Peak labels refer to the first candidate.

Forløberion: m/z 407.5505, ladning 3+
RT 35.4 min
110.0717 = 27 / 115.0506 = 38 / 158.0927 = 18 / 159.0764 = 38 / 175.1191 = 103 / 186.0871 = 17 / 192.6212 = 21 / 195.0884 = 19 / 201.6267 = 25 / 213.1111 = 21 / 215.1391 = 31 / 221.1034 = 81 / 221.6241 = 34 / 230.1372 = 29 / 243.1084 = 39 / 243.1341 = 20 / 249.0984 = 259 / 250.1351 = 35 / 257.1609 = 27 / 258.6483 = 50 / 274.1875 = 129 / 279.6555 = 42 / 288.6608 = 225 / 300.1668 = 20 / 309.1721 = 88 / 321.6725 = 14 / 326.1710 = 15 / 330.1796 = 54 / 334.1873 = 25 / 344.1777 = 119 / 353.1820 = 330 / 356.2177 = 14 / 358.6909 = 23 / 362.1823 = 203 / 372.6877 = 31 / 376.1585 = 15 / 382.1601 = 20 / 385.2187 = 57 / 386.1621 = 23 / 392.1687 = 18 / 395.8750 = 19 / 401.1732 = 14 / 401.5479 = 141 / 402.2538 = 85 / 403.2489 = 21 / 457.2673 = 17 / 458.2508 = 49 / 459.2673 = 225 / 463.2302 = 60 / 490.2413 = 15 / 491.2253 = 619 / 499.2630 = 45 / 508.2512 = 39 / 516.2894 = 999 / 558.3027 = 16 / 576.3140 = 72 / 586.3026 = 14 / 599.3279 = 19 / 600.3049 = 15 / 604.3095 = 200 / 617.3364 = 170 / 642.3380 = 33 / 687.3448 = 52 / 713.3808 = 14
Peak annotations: 175.12 (y1 +R); 274.19 (y2 +V); 201.63 (y3^2 +Q); 459.27 (y4 +G); 230.14 (y4^2); 516.29 (y5 +G); 258.65 (y5^2); 617.34 (y6 +T); 309.17 (y6^2); 249.10 (b2 +(pyro)-QH); 362.18 (b3 +L); 491.23 (b4 +E); 604.31 (b5 +I); 353.18 (b6^2 +T); 158.09 (y1-NH3); 257.16 (y2-NH3); 385.22 (y3-NH3); 221.62 (y4-NH3^2); 499.26 (y5-NH3); 250.14 (y5-NH3^2); 599.33 (y6-H2O); 600.30 (y6-NH3); 300.17 (y6-H2O^2); 586.30 (b5-H2O); 687.34 (b6-H2O); 372.69 (b7-H2O^2); 221.10 (a2); 334.19 (a3); 463.23 (a4); 576.31 (a5); 401.55 (precursor-H2O^3); 115.05 (int. GG); 159.08 (int. TG); 186.09 (int. GQ); 215.14 (int. IT); 243.11 (int. GGQ); 243.13 (int. LE); 356.22 (int. LEI); 457.27 (int. LEIT); 110.07 (imm H)
Assignment: (pyro)-QHLEITGGQVR - 0.99
PTMs: cyclisation to pyroglutamate on the N-terminus | Chemical formula: C52H85N17O17 | Monoisotopic mass: 1219.6309 Da | Intensity explained: 83% | Protein match: Glutamine--tRNA ligase (QARS1, P47897) | Species: Homo sapiens | Measured neutral mass: 1219.630 Da | Residues whose order the peaks leave open: Q1-H2

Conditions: Origin (species): Homo sapiens. Digestion enzyme: trypsin. Fragmentation used: HCD.